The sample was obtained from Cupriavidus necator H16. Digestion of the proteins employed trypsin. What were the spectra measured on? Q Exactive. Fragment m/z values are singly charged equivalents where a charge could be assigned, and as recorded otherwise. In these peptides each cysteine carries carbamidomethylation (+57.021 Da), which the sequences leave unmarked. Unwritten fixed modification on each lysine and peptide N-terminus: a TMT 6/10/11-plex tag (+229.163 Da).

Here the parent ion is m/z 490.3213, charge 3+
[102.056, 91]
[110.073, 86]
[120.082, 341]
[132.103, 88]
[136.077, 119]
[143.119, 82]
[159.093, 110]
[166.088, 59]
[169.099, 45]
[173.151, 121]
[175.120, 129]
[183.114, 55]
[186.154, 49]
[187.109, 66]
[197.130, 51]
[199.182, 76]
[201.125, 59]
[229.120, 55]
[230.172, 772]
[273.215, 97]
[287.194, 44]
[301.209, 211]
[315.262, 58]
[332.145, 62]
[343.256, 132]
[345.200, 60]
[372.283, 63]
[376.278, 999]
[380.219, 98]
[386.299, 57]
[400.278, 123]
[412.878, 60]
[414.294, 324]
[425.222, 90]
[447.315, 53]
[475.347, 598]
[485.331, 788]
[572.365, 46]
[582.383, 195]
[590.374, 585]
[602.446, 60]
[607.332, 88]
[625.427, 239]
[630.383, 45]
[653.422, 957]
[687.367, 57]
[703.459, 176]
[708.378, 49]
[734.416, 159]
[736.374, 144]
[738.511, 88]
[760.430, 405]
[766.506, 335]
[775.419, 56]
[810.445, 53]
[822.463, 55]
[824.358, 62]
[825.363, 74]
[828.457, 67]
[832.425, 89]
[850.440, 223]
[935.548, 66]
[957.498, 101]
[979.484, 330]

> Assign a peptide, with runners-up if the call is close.
1) AIAPALLDVK	confident

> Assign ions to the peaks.
376.278 y1
475.347 y2
590.374 y3
703.459 y4
301.209 b1
414.294 b2
485.331 b3
582.383 b4
653.422 b5
766.506 b6
572.365 y3-H2O
273.215 a1
386.299 a2
625.427 a5
738.511 a6
169.099 int AP
201.125 int LD-CO
229.120 int LD
230.172 cleaved tag

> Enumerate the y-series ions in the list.
y1, y2, y3 and y4.

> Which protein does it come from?
Probable extra-cytoplasmic solute receptor (H16_A3203, Q0K6U3), residues 96 to 105.

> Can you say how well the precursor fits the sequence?
A theoretical m/z of 490.3216 puts the error at -0.7 ppm.

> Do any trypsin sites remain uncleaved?
Missed sites: 0.